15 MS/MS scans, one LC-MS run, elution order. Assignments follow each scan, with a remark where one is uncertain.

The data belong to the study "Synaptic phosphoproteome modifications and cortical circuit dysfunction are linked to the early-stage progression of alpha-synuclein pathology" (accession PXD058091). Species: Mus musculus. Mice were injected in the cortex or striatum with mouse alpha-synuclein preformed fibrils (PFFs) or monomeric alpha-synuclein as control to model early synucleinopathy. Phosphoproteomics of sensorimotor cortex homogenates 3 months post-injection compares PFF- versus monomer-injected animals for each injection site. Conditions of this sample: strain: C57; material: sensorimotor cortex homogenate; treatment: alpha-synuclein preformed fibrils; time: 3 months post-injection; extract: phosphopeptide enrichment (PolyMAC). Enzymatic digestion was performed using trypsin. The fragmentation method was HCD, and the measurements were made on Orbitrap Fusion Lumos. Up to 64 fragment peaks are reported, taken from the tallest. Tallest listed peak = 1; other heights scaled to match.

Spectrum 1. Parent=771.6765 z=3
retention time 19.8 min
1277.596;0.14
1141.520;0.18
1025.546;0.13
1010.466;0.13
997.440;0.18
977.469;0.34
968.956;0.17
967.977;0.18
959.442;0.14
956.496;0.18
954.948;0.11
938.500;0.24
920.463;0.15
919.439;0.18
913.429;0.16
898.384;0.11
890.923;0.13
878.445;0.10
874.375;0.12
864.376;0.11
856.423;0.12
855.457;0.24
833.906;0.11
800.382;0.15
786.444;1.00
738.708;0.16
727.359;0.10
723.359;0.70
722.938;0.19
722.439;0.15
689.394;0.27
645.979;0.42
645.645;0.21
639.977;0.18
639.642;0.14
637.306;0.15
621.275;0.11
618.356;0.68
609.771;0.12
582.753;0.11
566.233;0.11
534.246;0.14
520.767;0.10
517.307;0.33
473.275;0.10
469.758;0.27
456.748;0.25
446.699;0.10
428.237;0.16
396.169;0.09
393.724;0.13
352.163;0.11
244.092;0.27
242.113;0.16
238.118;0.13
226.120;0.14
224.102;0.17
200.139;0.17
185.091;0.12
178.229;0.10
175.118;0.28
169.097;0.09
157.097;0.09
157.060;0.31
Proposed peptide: SSSPGAGGGHSTSTSTS[Phospho]PATTLQR picked at isotope +1
Assignment confidence: 85%
Close rivals: none found
Peak labels: 786.444 -> y7; 618.356 -> y5; 517.307 -> y4; 157.060 -> b2-H2O; 175.118 -> y1; 244.092 -> b3-H2O; 689.394 -> y6; 855.457 -> y8-H3PO4; 1141.520 -> y10; 224.102 -> internal SPG-H2O; 242.113 -> internal SPG; 428.237 -> y8-H3PO4^2; 226.120 -> internal PGA; 393.724 -> y7^2

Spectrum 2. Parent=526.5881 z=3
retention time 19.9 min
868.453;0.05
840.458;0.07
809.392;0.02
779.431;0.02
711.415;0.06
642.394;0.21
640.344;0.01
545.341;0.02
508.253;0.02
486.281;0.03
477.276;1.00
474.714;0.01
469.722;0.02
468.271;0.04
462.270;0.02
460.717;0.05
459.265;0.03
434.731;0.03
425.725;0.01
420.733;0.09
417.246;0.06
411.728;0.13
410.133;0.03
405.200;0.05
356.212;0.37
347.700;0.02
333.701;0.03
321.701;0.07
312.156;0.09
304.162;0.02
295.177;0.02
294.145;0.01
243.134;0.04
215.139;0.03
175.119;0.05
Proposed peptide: none found

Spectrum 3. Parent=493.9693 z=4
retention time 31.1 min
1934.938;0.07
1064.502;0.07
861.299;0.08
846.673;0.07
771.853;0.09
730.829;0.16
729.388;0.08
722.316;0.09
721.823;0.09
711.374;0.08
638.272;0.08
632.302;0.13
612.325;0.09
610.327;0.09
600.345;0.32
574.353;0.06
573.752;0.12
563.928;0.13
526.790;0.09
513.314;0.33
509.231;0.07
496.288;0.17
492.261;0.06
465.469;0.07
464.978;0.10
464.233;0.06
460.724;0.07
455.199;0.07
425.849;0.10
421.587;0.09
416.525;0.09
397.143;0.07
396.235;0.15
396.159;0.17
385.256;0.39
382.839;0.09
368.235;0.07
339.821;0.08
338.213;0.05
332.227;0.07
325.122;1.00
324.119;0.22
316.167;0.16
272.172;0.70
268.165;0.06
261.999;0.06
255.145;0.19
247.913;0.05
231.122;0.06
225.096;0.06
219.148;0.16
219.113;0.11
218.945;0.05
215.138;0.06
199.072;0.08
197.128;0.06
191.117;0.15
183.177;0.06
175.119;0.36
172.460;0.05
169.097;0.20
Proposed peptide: PAFVGSHDHS[Phospho]EESQLPR
Assignment confidence: 65%
Close rivals: PAFVGS[Phospho]HDHSEESQLPR (confidence 35%)
Too few site-determining ions to place the modification firmly.
Peak labels under the best match: 272.172 -> y2; 385.256 -> y3; 175.119 -> y1; 513.314 -> y4; 600.345 -> y5; 169.097 -> b2; 255.145 -> y2-NH3; 496.288 -> y4-NH3; 730.829 -> y13-H3PO4^2; 316.167 -> b3; 191.117 -> internal AF-CO; 573.752 -> b11-H3PO4^2; 219.113 -> internal AF; 638.272 -> b12-H3PO4^2; 711.374 -> y6-H2O; 729.388 -> y6; 1064.502 -> y9-H3PO4; 397.143 -> internal GSHD; 509.231 -> b10-H3PO4^2; 225.096 -> internal SH; 464.233 -> y8-H3PO4^2

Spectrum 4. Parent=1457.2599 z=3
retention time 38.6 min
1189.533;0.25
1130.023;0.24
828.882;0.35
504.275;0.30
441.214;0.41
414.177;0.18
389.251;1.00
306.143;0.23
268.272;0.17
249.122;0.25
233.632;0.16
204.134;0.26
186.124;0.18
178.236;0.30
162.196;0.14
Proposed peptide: no reliable match

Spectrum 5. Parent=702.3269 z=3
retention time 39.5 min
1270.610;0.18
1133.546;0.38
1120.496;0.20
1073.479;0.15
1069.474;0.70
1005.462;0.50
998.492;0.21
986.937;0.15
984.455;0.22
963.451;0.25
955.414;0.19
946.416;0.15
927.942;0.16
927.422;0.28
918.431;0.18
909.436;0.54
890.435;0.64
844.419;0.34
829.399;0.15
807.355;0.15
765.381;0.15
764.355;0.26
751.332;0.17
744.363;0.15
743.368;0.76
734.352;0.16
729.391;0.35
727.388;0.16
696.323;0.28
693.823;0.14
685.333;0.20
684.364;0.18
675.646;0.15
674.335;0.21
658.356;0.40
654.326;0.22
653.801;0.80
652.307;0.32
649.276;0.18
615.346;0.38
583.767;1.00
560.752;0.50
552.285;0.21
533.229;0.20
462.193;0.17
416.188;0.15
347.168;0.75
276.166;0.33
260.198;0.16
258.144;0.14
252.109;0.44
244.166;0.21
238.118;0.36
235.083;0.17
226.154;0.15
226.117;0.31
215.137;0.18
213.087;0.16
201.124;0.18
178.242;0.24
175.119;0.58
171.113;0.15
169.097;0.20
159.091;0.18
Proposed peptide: HNGPENWHKDFPIAN[Deamidated]GDR
Assignment confidence: 99%
Close rivals: none found
Peak labels: 743.368 -> y7; 347.168 -> y3; 890.435 -> y8; 175.119 -> y1; 1005.462 -> y9; 252.109 -> b2; 1133.546 -> y10; 696.323 -> precursor-H2O^3; 927.422 -> y16^2; 984.455 -> y17^2; 533.229 -> y5; 918.431 -> y16-H2O^2; 159.091 -> imm. W; 1270.610 -> y11; 649.276 -> b6; 462.193 -> y4; 235.083 -> b2-NH3

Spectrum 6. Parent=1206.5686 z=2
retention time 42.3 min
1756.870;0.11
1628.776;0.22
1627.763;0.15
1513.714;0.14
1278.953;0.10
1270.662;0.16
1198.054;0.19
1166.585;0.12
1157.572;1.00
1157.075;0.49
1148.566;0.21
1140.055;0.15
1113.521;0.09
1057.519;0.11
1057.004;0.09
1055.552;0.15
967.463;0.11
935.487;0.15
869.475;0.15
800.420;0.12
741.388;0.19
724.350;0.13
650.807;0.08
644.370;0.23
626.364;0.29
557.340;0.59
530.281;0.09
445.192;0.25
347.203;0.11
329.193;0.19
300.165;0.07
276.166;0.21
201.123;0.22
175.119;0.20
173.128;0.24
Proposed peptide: TVEDLKNNESQWKDS[Phospho]PLATR picked at isotope +1
Assignment confidence: 75%
Close rivals: TVEDLKN[Deamidated]NESQWKDS[Phospho]PLATR (confidence 10%); TVEDLKNN[Deamidated]ESQWKDS[Phospho]PLATR (confidence 5%)
The extra dalton could be deamidation or an isotope peak.
Peak labels under the best match: 1157.572 -> precursor-H3PO4^2 iso1; 557.340 -> y5; 1157.075 -> precursor-H3PO4^2; 626.364 -> y6-H3PO4; 445.192 -> b4; 173.128 -> a2; 201.123 -> b2; 276.166 -> y2; 175.119 -> y1; 741.388 -> y7-H3PO4; 329.193 -> y3-H2O; 1270.662 -> y11-H3PO4; 869.475 -> y8-H3PO4; 1055.552 -> y9-H3PO4; 800.420 -> b7; 967.463 -> y8; 347.203 -> y3

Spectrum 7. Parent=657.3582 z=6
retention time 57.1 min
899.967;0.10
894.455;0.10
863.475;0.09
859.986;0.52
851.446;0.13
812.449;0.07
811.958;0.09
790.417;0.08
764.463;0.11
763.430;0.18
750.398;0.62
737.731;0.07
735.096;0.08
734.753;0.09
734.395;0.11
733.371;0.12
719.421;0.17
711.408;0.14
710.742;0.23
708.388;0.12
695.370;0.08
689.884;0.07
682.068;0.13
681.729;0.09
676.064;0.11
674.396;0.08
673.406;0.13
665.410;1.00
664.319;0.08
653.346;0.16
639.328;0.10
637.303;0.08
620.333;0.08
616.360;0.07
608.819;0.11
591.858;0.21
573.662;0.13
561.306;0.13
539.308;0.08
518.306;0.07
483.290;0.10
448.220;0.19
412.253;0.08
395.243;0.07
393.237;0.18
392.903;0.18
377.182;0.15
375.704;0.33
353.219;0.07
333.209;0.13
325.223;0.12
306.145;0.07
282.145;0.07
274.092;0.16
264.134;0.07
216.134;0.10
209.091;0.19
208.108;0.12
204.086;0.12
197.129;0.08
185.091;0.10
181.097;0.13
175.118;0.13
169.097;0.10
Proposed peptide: QPPAALIKPASS[Phospho]PPSQSASPVKPPSPGTPALHVPAKPPR picked at isotope +1
Assignment confidence: 40%
Close rivals: QPPAALIKPASSPPSQSAS[Phospho]PVKPPSPGTPALHVPAKPPR picked at isotope +1 (confidence 25%); QPPAALIKPAS[Phospho]SPPSQSASPVKPPSPGTPALHVPAKPPR picked at isotope +1 (confidence 10%); QPPAALIKPASSPPSQS[Phospho]ASPVKPPSPGTPALHVPAKPPR picked at isotope +1 (confidence 5%)
Too few site-determining ions to place the modification firmly.
Peak labels under the best match: 665.410 -> y6; 859.986 -> y17^2; 710.742 -> y21^3; 591.858 -> y11^2; 209.091 -> b2-NH3; 448.220 -> b5-NH3; 763.430 -> y23^3; 719.421 -> y14^2; 377.182 -> b4-NH3; 333.209 -> y6^2; 573.662 -> y17^3; 673.406 -> b7-H2O; 175.118 -> y1; 682.068 -> y20^3 iso1; 561.306 -> b6-NH3; 208.108 -> b2-H2O; 325.223 -> internal PVK; 764.463 -> y7; 185.091 -> internal PS; 169.097 -> internal PA; 681.729 -> y20^3; 674.396 -> b7-NH3; 197.129 -> internal PV; 412.253 -> internal SPVK; 518.306 -> internal PALHV; 306.145 -> b3-NH3; 282.145 -> internal PPS; 353.219 -> internal PAAL; 264.134 -> internal PPS-H2O; 616.360 -> y18^3

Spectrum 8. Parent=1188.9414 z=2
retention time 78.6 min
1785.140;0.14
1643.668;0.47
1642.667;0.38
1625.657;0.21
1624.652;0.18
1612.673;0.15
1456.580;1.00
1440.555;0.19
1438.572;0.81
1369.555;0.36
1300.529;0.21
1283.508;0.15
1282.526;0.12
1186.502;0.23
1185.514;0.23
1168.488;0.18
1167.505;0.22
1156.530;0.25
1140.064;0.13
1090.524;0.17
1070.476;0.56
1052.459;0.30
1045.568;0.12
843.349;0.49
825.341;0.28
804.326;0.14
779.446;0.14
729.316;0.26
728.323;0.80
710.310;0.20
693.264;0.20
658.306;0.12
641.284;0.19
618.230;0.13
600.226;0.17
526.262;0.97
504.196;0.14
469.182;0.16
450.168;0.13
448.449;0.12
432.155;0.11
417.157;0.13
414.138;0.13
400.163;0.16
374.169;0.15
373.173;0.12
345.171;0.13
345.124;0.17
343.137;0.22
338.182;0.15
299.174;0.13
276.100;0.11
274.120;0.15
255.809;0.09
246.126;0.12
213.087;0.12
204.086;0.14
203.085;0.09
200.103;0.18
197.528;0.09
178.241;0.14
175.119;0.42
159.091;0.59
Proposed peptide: SGMSSWWSS[Phospho]DDNLDSDSTYR picked at isotope +1
Assignment confidence: 90%
Close rivals: SGMSSWWS[Phospho]SDDNLDSDSTYR picked at isotope +1 (confidence 5%)
Too few site-determining ions to place the modification firmly.
Peak labels under the best match: 1456.580 -> y13-H3PO4; 526.262 -> y4; 728.323 -> y6; 159.091 -> imm. W; 1070.476 -> y9; 843.349 -> y7; 1643.668 -> y14-H3PO4 iso1; 175.119 -> y1; 1642.667 -> y14-H3PO4; 1369.555 -> y12-H3PO4; 1052.459 -> y9-H2O; 825.341 -> y7-H2O; 1185.514 -> y10; 1300.529 -> y11; 710.310 -> y6-H2O; 641.284 -> y5; 1168.488 -> y10-NH3; 345.124 -> b4-H2O; 338.182 -> y2; 274.120 -> internal SW; 1283.508 -> y11-NH3; 450.168 -> b5; 618.230 -> b6-H2O; 1282.526 -> y11-H2O; 246.126 -> internal SW-CO; 432.155 -> b5-H2O; 276.100 -> b3

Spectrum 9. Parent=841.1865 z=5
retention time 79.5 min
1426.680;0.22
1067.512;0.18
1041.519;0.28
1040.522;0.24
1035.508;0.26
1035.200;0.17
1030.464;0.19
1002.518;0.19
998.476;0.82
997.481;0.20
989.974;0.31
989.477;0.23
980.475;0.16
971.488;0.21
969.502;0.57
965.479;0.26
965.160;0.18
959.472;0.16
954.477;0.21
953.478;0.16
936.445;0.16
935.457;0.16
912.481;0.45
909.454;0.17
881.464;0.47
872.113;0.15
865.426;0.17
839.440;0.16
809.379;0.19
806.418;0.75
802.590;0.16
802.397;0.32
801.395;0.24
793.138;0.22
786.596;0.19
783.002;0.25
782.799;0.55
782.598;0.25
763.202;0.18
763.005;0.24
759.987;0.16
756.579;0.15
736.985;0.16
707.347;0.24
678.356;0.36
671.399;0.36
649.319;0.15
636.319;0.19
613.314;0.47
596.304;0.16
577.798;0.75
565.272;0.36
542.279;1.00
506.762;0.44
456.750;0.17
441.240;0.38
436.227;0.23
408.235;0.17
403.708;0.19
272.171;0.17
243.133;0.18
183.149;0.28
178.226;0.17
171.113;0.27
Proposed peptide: no reliable match

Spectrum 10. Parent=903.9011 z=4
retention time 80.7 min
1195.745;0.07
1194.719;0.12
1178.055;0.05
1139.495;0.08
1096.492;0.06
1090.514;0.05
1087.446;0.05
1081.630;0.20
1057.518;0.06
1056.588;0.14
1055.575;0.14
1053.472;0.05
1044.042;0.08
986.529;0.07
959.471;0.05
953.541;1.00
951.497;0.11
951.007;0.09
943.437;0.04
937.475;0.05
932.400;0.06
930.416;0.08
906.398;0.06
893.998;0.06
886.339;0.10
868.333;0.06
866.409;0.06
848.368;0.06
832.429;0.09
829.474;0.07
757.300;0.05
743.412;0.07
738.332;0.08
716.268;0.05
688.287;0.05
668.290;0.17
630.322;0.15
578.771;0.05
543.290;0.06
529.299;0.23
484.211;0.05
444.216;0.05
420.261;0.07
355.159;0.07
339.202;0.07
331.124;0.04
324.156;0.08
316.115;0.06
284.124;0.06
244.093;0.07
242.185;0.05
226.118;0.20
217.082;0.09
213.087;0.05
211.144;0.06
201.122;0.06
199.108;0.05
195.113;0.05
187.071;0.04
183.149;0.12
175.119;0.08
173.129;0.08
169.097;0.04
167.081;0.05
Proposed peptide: ISENYSDKSDVEN[Deamidated]ADES[Phospho]S[Phospho]SSILKPLISPAAER
Assignment confidence: 25%
Close rivals: ISENYSDKSDVENADES[Phospho]S[Phospho]SSILKPLISPAAER picked at isotope +1 (confidence 10%); ISENYSDKSDVENADES[Phospho]SS[Phospho]SILKPLISPAAER picked at isotope +1 (confidence 5%); ISENYSDKSDVENADESS[Phospho]S[Phospho]SILKPLISPAAER picked at isotope +1 (confidence 5%)
Peak labels under the best match: 953.541 -> y9; 1081.630 -> y10; 630.322 -> y6; 1194.719 -> y11; 1139.495 -> b10; 175.119 -> y1; 173.129 -> a2; 743.412 -> y7; 543.290 -> y5; 201.122 -> b2; 316.115 -> internal EN[Deamidated]A; 444.216 -> b4; 331.124 -> internal SEN

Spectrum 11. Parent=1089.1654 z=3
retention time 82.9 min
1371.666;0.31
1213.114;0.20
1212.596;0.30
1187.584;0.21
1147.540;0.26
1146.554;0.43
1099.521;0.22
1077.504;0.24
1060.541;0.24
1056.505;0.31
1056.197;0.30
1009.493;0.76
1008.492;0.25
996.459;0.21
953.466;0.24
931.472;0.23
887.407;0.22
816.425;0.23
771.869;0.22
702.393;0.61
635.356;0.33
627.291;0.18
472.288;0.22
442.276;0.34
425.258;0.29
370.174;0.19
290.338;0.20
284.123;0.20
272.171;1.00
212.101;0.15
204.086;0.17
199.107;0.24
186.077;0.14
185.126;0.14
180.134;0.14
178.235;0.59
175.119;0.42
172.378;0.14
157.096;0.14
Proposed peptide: TPSQQSNILDNGQEDVS[Phospho]PSGQWNPYPLGR picked at isotope +1
Assignment confidence: 35%
Close rivals: TPS[Phospho]QQSNILDNGQEDVSPSGQWNPYPLGR picked at isotope +1 (confidence 25%); TPSQQS[Phospho]NILDNGQEDVSPSGQWNPYPLGR picked at isotope +1 (confidence 15%); T[Phospho]PSQQSNILDNGQEDVSPSGQWNPYPLGR picked at isotope +1 (confidence 5%)
Too few site-determining ions to place the modification firmly.
Peak labels under the best match: 702.393 -> y6; 175.119 -> y1; 442.276 -> y4; 1371.666 -> y12; 1212.596 -> y22-H3PO4^2; 425.258 -> y4-NH3; 199.107 -> b2; 816.425 -> y7; 1187.584 -> y10

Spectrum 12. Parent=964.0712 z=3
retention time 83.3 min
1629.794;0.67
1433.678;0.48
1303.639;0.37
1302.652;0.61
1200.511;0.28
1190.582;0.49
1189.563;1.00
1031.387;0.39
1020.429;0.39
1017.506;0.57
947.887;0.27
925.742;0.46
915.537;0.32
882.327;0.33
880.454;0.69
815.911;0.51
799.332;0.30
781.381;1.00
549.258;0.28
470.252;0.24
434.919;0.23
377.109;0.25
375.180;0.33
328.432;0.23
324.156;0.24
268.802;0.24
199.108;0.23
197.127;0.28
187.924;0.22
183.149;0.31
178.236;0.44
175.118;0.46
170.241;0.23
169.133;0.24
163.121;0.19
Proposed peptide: SSVHS[Phospho]EC[Carbamidomethyl]MMMPVMLGDHVSSSTFPR picked at isotope +1
Assignment confidence: 45%
Close rivals: SS[Phospho]VHSEC[Carbamidomethyl]MMMPVMLGDHVSSSTFPR picked at isotope +1 (confidence 25%); S[Phospho]SVHSEC[Carbamidomethyl]MMMPVMLGDHVSSSTFPR picked at isotope +1 (confidence 15%)
Too few site-determining ions to place the modification firmly.
Peak labels under the best match: 781.381 -> y7; 1189.563 -> y11; 880.454 -> y8; 1629.794 -> y15; 1302.652 -> y12; 1017.506 -> y9; 1433.678 -> y13; 175.118 -> y1; 197.127 -> internal PV; 169.133 -> internal PV-CO

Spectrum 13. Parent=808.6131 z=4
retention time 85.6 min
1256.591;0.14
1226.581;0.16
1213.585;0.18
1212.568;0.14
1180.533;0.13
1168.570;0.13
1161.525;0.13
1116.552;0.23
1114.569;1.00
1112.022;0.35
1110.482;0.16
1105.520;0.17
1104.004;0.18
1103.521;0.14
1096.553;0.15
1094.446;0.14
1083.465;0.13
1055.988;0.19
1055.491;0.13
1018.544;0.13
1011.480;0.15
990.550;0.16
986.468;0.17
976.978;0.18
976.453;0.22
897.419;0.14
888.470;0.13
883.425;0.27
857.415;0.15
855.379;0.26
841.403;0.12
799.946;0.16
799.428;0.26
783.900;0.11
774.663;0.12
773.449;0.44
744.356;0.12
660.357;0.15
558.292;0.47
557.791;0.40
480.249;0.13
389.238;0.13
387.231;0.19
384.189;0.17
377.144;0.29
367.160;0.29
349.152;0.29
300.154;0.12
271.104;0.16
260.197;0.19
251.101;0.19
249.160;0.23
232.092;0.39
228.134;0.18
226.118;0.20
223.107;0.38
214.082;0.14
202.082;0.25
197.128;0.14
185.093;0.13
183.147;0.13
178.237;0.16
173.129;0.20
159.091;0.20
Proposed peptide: SGSYLNSSINSAWS[Phospho]EHSLDPEDIRDELK picked at isotope +2
Assignment confidence: 75%
Close rivals: SGSYLNSSINS[Phospho]AWSEHSLDPEDIRDELK picked at isotope +2 (confidence 10%)
Too few site-determining ions to place the modification firmly.
Peak labels under the best match: 1114.569 -> y9; 558.292 -> y9^2 iso1; 773.449 -> y6; 557.791 -> y9^2; 232.092 -> b3; 1112.022 -> y19-H3PO4^2; 377.144 -> b4-H2O; 159.091 -> imm. W; 260.197 -> y2; 387.231 -> y6^2; 1104.004 -> y18^2; 660.357 -> y5; 1011.480 -> y17-H3PO4^2; 1096.553 -> y9-H2O; 214.082 -> b3-H2O; 1212.568 -> y10-NH3; 1168.570 -> y20-H3PO4^2; 389.238 -> y3; 888.470 -> y7; 783.900 -> y13^2

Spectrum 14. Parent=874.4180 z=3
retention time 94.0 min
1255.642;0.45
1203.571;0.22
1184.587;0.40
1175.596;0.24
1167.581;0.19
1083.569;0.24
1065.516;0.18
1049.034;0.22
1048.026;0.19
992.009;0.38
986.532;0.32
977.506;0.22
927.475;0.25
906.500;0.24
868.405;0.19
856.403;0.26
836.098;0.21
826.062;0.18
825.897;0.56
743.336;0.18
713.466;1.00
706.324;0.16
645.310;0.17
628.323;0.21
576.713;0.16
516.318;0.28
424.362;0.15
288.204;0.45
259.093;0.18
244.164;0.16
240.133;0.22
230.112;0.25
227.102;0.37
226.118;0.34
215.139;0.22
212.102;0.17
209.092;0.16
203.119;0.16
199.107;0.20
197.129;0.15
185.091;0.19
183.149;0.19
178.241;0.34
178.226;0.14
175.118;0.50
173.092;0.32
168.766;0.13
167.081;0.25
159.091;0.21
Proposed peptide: TAN[Deamidated]AS[Phospho]LEEIIDKAYDKFDVEIR
Assignment confidence: 55%
Close rivals: TANAS[Phospho]LEEIIDKAYDKFDVEIR picked at isotope +1 (confidence 35%)
The extra dalton could be deamidation or an isotope peak.
Peak labels under the best match: 175.118 -> y1; 288.204 -> y2; 1255.642 -> y10; 1184.587 -> y9; 992.009 -> y16^2; 173.092 -> b2; 516.318 -> y4; 927.475 -> y15^2; 906.500 -> y7; 628.323 -> y10^2; 1167.581 -> y19^2; 868.405 -> precursor-H2O^3

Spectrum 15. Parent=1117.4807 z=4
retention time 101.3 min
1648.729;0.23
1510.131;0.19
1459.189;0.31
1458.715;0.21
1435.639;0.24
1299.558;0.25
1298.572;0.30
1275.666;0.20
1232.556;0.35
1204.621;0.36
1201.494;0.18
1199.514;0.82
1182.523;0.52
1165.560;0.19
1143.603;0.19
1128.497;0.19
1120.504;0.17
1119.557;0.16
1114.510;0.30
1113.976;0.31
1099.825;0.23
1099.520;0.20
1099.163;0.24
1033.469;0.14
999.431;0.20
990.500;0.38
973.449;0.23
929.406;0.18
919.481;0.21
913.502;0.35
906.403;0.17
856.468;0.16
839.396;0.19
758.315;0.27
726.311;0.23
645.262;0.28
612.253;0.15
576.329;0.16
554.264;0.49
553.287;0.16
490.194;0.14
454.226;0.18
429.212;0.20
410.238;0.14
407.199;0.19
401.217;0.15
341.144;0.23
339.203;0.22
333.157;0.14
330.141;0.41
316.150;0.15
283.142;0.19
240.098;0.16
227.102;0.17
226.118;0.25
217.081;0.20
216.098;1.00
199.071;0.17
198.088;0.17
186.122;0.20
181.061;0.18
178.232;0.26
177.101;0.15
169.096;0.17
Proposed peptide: SQNVS[Phospho]MESEVYDTPENIVHGSGSQLFDHVAEC[Carbamidomethyl]LGDFMEK picked at isotope +1
Assignment confidence: 25%
Close rivals: SQNVSMESEVYDT[Phospho]PENIVHGSGSQLFDHVAEC[Carbamidomethyl]LGDFMEK picked at isotope +1 (confidence 25%); SQNVSMESEVY[Phospho]DTPENIVHGSGSQLFDHVAEC[Carbamidomethyl]LGDFMEK picked at isotope +1 (confidence 15%); SQNVSMES[Phospho]EVYDTPENIVHGSGSQLFDHVAEC[Carbamidomethyl]LGDFMEK picked at isotope +1 (confidence 15%)
Too few site-determining ions to place the modification firmly.
Peak labels under the best match: 216.098 -> b2; 1199.514 -> y10; 1182.523 -> y21^2; 554.264 -> y4; 330.141 -> b3; 1113.976 -> y20^2; 1298.572 -> y11; 758.315 -> b7-H3PO4; 1435.639 -> y12; 1099.163 -> y29^3; 341.144 -> internal PEN; 726.311 -> y6; 999.431 -> y8; 429.212 -> b4; 839.396 -> y7; 407.199 -> y3; 454.226 -> internal PENI; 199.071 -> b2-NH3; 198.088 -> b2-H2O; 401.217 -> a4; 316.150 -> internal SEV; 1033.469 -> y18-NH3^2